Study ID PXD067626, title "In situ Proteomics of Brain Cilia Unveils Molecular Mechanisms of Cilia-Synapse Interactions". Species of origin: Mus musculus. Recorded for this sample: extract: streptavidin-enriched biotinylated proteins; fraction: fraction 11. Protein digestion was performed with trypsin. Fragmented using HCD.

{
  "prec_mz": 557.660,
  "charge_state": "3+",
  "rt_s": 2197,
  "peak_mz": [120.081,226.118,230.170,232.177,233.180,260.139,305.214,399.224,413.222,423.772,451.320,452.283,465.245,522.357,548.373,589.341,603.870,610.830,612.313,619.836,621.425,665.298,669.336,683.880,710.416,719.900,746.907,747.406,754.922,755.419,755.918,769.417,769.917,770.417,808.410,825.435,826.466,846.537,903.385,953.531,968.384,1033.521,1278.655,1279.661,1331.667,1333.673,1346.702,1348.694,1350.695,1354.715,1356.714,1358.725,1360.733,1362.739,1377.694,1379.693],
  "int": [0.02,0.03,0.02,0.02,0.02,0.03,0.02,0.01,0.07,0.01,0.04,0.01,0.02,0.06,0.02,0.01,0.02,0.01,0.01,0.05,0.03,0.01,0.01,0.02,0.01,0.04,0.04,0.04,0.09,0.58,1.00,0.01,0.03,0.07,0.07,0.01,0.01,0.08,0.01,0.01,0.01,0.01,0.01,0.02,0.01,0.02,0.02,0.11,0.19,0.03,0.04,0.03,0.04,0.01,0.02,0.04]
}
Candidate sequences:
1) (+304.21)-C(+57.02)FGRPQVAK(+304.21) (confidence 90%)
Chemical formula: C62[13C]14H125N17[15N]4O18S; Theoretical neutral mass: 1669.9583 Da; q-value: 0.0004; From protein: E3 ubiquitin-protein ligase HECTD1 (Hectd1, Q69ZR2); Residues: 437-445; Species: Mus musculus; Observed mass: 1669.958 Da; Order not fixed by the main ion series: P5-Q6
Fragment matches:
Imm-F: 120.08
whole tag: 305.21
b4++: 413.22
y5++: 423.77
y1: 451.32
b1: 465.25
y2: 522.36
y8++: 603.87
b8++: 610.83
b2: 612.31
y3: 621.43
b3: 669.34
b4-NH3: 808.41
b4: 825.44
y5: 846.54
b6-NH3: 1033.52